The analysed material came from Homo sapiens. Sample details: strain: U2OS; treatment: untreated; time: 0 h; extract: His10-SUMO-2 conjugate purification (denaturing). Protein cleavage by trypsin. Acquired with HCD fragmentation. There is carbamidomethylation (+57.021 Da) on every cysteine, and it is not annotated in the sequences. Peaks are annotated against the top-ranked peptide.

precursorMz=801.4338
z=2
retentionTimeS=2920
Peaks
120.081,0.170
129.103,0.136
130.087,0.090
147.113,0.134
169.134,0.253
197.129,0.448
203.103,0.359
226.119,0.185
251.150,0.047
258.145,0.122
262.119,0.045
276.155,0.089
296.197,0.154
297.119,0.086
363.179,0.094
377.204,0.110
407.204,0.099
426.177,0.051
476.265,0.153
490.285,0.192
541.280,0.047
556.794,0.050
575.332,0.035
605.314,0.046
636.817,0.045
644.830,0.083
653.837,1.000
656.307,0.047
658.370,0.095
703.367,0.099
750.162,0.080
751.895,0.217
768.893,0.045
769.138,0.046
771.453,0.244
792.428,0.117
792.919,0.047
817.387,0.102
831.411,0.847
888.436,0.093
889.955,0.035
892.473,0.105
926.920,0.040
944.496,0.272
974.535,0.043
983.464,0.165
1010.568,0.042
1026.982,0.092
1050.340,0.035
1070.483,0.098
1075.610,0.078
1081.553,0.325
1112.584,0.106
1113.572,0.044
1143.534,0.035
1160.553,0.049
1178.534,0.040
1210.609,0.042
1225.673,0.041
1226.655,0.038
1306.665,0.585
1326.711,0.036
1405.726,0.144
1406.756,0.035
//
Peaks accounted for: 653.837: y11++; 831.411: y7; 1306.665: y11; 197.129: b2; 1081.553: y9; 944.496: y8; 169.134: a2; 771.453: b7; 751.895: y13++; 490.285: y4; 226.119: internal PQ; 296.197: b3; 476.265: internal PQHL; 1405.726: y12; 129.103: y1-H2O; 147.113: y1; 258.145: y2-H2O; 792.428: parent-H2O++; 377.204: y3; 1112.584: b10; 407.204: y7-H2O++; 703.367: y12++; 658.370: b6; 363.179: internal PQH; 130.087: y1-NH3; 276.155: y2; 644.830: y11-H2O++; 556.794: b10++; 541.280: y9++; 251.150: internal HL; 792.919: parent-NH3++; 605.314: y5; 1326.711: b12
Call: VPVPQHLPEDLTEK
Probability: 99%
Not ruled out: nothing close
PTMs: none | Molecular formula: C72H116N18O23 | Calculated mass: 1600.8461 Da | Precursor mass error: +4.4 ppm | Intensity explained: 75% | Backbone bonds with an ion: 11 of 13 | Measured neutral mass: 1600.853 Da | Residues the ladder does not order: P4-Q5, P8-E9